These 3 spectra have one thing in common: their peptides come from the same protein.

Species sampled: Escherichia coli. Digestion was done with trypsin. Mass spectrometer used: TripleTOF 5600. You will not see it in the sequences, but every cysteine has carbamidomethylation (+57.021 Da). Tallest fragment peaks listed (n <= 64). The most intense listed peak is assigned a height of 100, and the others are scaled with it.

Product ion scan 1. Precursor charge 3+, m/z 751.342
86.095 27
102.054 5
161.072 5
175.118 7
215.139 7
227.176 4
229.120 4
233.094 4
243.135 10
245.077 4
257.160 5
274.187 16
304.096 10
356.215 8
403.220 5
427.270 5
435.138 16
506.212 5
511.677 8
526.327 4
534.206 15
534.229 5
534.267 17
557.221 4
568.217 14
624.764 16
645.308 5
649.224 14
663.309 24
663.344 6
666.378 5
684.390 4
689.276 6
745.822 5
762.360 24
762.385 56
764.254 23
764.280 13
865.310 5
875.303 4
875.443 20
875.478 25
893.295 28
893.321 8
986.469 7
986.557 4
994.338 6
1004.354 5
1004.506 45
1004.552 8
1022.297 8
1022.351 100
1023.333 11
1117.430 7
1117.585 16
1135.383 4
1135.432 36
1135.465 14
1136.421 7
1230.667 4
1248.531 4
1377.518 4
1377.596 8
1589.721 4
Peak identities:
- y_1 +R, 175.118
- y_2 +V, 274.187
- y_4 +ME, 534.267
- y_5 +E, 663.309
- y_6 +V, 762.385
- y_7 +L, 875.478
- y_8 +E, 1004.506
- y_9 +L, 1117.585
- y_10 +L, 1230.667
- b_2 +[+28.0313]-CD, 304.096
- b_3 +M, 435.138
- b_4 +V, 534.206
- b_5 +D, 649.224
- b_6 +D, 764.254
- b_7 +E, 893.295
- b_8 +E, 1022.351
- b_9 +L, 1135.432
- b_10 +L, 1248.531
- b_13 +ELV, 1589.721
- y_2-NH3, 257.160
- y_5-H2O, 645.308
- b_7-H2O, 875.303
- b_9-H2O, 1117.430
- a_1, 161.072
- a_4, 506.212
- a_7, 865.310
- internal-EL-CO, 215.139
- internal-LL, 227.176
- internal-VE, 229.120
- internal-EL, 243.135
- internal-DE, 245.077
- internal-ELL, 356.215
- immonium L/I, 86.095
- immonium E, 102.054
Peptide matches:
1. [+28.0313]-CDMVDDEELLELVEMEVR: very likely, 90%

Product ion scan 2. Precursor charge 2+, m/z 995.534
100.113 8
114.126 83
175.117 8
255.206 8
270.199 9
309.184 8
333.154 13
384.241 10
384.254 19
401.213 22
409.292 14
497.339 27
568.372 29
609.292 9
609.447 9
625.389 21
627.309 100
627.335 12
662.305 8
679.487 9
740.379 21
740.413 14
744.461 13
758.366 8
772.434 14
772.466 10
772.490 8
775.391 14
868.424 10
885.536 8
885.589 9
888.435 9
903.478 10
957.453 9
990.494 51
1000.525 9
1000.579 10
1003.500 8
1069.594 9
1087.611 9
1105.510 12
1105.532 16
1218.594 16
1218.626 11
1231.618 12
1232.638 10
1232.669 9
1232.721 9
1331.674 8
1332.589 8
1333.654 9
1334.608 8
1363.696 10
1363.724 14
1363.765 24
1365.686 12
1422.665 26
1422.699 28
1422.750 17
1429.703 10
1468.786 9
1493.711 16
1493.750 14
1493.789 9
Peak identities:
- y_1 +R, 175.117
- y_3 +PE, 401.213
- y_5 +PE, 627.309
- y_6 +I, 740.379
- y_8 +SY, 990.494
- y_9 +D, 1105.510
- y_10 +L, 1218.594
- y_11 +F, 1365.686
- y_12 +G, 1422.699
- y_13 +A, 1493.711
- y_15²⁺ +EL, 868.424
- b_2 +[+28.0313]-IL, 255.206
- b_3 +E, 384.254
- b_4 +L, 497.339
- b_5 +A, 568.372
- b_6 +G, 625.389
- b_7 +F, 772.466
- b_8 +L, 885.536
- b_9 +D, 1000.579
- b_10 +S, 1087.611
- b_12 +YI, 1363.765
- y_5-H2O, 609.292
- b_10-H2O, 1069.594
- b_11-H2O, 1232.669
- a_1, 114.126
- a_7, 744.461
Peptide matches:
1. [+28.0313]-ILELAGFLDSYIPEPER: very likely, 90%

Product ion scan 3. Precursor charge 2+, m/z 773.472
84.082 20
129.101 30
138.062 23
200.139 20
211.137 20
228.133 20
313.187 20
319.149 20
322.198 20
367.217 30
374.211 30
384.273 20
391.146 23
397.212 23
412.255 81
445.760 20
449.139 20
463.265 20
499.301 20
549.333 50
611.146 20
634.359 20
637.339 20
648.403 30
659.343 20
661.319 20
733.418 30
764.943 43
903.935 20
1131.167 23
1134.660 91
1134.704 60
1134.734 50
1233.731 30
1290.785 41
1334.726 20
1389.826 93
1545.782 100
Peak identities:
- y_4, 549.333
- y_5 +V, 648.403
- y_9, 1134.704
- y_11 +GV, 1290.785
- y_12 +V, 1389.826
- b_3 +[+28.0313]-QVG, 313.187
- b_4 +V, 412.255
- a_1, 129.101
Peptide matches:
1. [+28.0313]-QVGVPYIIVFLNK[+28.0313]: very likely, 90%

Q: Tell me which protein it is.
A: Elongation factor Tu (tufA, P0A6N3).

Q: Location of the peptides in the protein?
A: QVGVPYIIVFLNK (125-137), CDMVDDEELLELVEMEVR (138-155), ILELAGFLDSYIPEPER (189-205).

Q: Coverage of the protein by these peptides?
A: They cover 12% of the protein, 48 of its 394 residues.